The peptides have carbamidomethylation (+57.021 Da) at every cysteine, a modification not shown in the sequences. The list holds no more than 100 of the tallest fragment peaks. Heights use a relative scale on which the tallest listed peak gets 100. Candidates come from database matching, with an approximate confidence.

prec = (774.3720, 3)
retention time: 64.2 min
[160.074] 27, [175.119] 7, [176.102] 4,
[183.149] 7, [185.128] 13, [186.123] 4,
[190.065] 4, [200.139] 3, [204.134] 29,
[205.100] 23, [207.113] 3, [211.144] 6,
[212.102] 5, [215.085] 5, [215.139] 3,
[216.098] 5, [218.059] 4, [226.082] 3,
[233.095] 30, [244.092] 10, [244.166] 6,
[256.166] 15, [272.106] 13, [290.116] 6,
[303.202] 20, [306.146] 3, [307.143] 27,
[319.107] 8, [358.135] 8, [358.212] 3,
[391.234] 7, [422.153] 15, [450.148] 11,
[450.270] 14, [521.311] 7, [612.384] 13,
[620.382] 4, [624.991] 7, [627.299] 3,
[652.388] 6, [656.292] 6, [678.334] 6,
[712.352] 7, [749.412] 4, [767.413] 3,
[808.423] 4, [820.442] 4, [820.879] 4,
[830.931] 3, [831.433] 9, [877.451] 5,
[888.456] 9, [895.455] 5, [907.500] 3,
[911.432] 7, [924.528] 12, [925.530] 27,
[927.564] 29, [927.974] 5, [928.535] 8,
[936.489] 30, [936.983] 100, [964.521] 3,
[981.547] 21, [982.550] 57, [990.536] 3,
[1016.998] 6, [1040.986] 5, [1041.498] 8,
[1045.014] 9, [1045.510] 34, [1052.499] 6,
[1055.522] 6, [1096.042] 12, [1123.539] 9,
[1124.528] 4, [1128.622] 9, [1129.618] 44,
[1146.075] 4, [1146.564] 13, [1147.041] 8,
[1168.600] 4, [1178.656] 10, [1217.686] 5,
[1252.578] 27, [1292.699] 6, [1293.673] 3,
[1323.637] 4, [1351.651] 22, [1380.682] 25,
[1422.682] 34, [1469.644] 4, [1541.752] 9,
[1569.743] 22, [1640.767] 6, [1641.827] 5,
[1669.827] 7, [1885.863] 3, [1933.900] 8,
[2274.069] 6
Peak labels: 204.134 -> y2 +GK; 303.202 -> y3 +V; 450.270 -> y4 +F; 521.311 -> y5 +A; 620.382 -> y6 +V; 749.412 -> y7 +E; 820.442 -> y8 +A; 830.931 -> y15²⁺; 936.489 -> y17²⁺ +PN; 1045.014 -> y19²⁺ +GC; 233.095 -> b2 +MT; 290.116 -> b3 +G; 450.148 -> b4 +C; 186.123 -> y2-H2O; 927.974 -> y17-NH3²⁺; 215.085 -> b2-H2O; 272.106 -> b3-H2O; 205.100 -> a2; 422.153 -> a4
Top candidate: MTGCPNGCARPWLAEVAFVGK
Chance of being right: 99%
Error: +1.1 ppm | Intensity explained: 20% | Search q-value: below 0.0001 | Precursor neutral mass: 2320.094 Da

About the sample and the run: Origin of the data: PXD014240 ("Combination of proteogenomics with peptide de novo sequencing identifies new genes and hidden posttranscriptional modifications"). Derived from Sordaria macrospora. Experimental condition: strain: R19027 (wild type); genotype: wild type; genome: PRJNA391581; material: mycelium; time: 7 days; medium: BMM liquid medium; method: trypsin digestion, pH 8. Proteolysis: trypsin.